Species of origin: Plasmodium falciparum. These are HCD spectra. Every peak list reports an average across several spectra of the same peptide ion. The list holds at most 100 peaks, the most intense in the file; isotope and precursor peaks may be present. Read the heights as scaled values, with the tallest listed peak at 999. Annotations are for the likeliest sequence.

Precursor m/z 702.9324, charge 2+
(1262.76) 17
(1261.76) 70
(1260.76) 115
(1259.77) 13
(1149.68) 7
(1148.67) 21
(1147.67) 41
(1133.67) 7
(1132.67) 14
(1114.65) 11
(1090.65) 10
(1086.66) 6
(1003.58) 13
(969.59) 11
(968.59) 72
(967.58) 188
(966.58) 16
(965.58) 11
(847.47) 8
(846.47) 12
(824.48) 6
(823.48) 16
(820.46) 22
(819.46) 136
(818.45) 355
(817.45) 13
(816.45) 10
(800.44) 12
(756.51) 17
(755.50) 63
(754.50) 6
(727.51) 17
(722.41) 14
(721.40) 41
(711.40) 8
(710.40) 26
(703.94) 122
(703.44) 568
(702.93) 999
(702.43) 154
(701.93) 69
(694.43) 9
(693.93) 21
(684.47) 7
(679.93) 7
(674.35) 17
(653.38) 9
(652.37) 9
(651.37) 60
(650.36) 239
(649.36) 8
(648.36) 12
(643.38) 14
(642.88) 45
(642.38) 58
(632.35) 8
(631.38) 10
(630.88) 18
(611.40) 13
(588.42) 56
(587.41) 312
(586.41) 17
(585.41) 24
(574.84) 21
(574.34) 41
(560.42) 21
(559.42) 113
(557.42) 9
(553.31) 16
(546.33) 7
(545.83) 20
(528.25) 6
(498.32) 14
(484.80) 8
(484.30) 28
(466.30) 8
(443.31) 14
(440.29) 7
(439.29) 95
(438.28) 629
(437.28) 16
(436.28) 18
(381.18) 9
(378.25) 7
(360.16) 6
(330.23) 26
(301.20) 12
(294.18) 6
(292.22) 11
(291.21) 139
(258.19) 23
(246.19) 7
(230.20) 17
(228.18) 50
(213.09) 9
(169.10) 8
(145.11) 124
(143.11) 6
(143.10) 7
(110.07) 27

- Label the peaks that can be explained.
  145.11 = cleaved tag; 169.10 = internal PA; 213.09 = internal PD; 230.20 = a1; 258.19 = b1; 291.21 = y1; 292.22 = y1 13C; 330.23 = internal GK(itraq4); 360.16 = internal PDF; 378.25 = b5^2; 381.18 = internal PAPD; 438.28 = y2; 439.29 = y2 13C; 440.29 = y2 13C2; 484.30 = b7^2; 484.80 = b7^2 13C; 498.32 = internal GK(itraq4)PA; 528.25 = internal PAPDF; 545.83 = y7^2; 546.33 = y7^2 13C; 553.31 = y3; 559.42 = a3; 560.42 = a3 13C; 574.34 = y8^2; 574.84 = y8^2 13C; 587.41 = b3; 588.42 = b3 13C; 632.35 = y4-H2O; 650.36 = y4; 651.37 = y4 13C; 652.37 = y4 13C2; 684.47 = b4; 693.93 = p-H2O^2; 694.43 = p-H2O^2 13C; 702.93 = p^2; 703.44 = p^2 13C; 703.94 = p^2 13C2; 721.40 = y5; 722.41 = y5 13C; 727.51 = a5; 755.50 = b5; 756.51 = b5 13C; 800.44 = y6-H2O; 818.45 = y6; 819.46 = y6 13C; 820.46 = y6 13C2; 967.58 = b7; 968.59 = b7 13C; 969.59 = b7 13C2; 1086.66 = a8; 1090.65 = y7; 1114.65 = b8; 1147.67 = y8; 1148.67 = y8 13C; 1149.68 = y8 13C2

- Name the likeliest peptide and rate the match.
  (itraq4)-IGK(itraq4)PAPDFK(itraq4) - very high

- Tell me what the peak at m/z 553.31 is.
  The peak at m/z 553.31 is assigned to y3, which represents the last 3 residues (DFK), charge 1+.